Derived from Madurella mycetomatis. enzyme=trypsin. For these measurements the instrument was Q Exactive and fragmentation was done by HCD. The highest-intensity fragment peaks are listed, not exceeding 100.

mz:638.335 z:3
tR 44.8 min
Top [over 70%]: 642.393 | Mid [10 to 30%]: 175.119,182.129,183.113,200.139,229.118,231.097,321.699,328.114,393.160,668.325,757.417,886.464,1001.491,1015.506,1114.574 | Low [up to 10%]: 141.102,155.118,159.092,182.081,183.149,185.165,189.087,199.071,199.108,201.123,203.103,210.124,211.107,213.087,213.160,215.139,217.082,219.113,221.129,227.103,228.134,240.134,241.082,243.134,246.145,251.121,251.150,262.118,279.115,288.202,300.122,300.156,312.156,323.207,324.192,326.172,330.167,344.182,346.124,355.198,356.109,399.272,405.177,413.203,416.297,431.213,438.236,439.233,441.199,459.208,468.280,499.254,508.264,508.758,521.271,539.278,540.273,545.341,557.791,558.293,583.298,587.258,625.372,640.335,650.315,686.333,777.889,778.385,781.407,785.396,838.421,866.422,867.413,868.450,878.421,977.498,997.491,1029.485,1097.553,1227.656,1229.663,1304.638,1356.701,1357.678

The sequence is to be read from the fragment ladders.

A neutral mass of 1911.983 Da follows from the precursor at m/z 638.335 with charge 3+.

y ladder (C-terminus first), start = water + proton (19.018):
y1 175.119: +156.101 = R
y2 288.202: +113.083 = L/I
y3 416.297: +128.095 = K
y4 545.341: +129.044 = E
y5 642.393: +97.052 = P
y6 757.417: +115.024 = D
y7 886.464: +129.047 = E
y8 1015.506: +129.042 = E
y9 1114.574: +99.068 = V
y10 1227.656: +113.082 = L/I
y11 1356.701: +129.045 = E
From: last y ion; to: whole peptide (MH+); difference: 556.29 = a stretch that the mass alone does not identify

Reading from the N-terminal end, the b series starts at a proton (1.007):
b2 228.134: +227.127 = maybe A + R, or L/I + N, or Q + V; order not shown
b? 686.333: +458.199 = a stretch that the mass alone does not identify

Given the precursor mass, the b ion at 228.134 and the y ion at 1356.701 break bonds that are 329.16 apart: a stretch that the mass alone does not identify

That gives <227.127><329.16>ELVEEDPEKLR; these steps do not settle the rest. L is written for L/I.

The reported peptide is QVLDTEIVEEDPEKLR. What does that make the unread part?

227.127 = QV (calculated 227.127)
329.16 = LDT (calculated 329.159)
Peptide mass: 1911.979 Da (calculated).

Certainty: firm
Ion assignments: y1 = 175.119, internal VL-CO = 185.165, internal DT-CO = 189.087, internal DT-H2O = 199.071, internal PE-CO = 199.108, a2 = 200.139, internal LD-CO = 201.123, internal TE-CO = 203.103, b2-H2O = 210.124, b2-NH3 = 211.107, internal DP = 213.087, internal VL = 213.160, internal EI-CO = 215.139, internal DT = 217.082, internal PE = 227.103, b2 = 228.134, internal LD = 229.118, internal TE = 231.097, internal EI = 243.134, y2 = 288.202, internal LDT-H2O = 312.156, y5++ = 321.699, b3-H2O = 323.207, b3-NH3 = 324.192, internal TEI-H2O = 326.172, internal DTE-H2O = 328.114, internal LDT = 330.167, internal TEI = 344.182, internal DTE = 346.124, internal PEK = 355.198, y3-NH3 = 399.272, y3 = 416.297, b4-H2O = 438.236, internal LDTE = 459.208, internal PEKL = 468.280, y8-H2O++ = 499.254, b5-H2O = 539.278, y4 = 545.341, y9++ = 557.791, y5-NH3 = 625.372, y5 = 642.393, b6-H2O = 668.325, b6 = 686.333, y6 = 757.417, y13-H2O++ = 777.889, y13-NH3++ = 778.385, b7-H2O = 781.407, y7-H2O = 868.450, y7 = 886.464, y8-H2O = 997.491, y8 = 1015.506, y9-NH3 = 1097.553, y9 = 1114.574, y10 = 1227.656, y11 = 1356.701